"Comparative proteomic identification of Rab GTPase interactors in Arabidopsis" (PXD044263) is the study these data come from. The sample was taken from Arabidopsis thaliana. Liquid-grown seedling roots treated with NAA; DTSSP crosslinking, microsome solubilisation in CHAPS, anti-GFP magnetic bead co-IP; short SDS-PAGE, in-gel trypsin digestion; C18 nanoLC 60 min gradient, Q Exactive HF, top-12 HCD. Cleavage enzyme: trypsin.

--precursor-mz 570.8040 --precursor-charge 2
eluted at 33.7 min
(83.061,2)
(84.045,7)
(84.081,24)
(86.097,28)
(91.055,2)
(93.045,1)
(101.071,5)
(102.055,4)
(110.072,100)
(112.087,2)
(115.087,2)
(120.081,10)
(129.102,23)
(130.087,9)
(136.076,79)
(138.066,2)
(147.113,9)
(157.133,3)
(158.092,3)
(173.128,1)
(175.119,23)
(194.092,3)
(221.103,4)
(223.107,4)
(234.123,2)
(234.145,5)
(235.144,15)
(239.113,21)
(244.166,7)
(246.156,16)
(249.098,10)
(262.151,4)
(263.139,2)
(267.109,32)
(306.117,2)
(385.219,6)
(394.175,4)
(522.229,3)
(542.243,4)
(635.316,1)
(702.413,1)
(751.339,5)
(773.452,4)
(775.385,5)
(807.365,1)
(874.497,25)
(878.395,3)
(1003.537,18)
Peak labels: 175.12 (y(1)), 246.16 (y(2)), 702.41 (y(6)), 773.45 (y(7)), 874.50 (y(8)), 1003.54 (y(9)), 267.11 (b(2)), 158.09 (y(1)-NH3), 249.10 (b(2)-H2O), 522.23 (b(5)-H2O), 635.32 (b(6)-H2O), 239.11 (a(2)), 84.05 (Imm-E-H2O), 86.10 (Imm-L/I), 102.06 (Imm-E), 110.07 (Imm-H), 112.09 (Imm-R-NH3)
Putative IDs: {"HETATLLEAR": "99%"}
Molecular formula: C48H81N15O17 | Calculated mass: 1139.5935 Da | Error: -0.0 ppm | Bonds covered: 6 of 9 | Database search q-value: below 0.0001 | Stretches of unproven order: T5-E8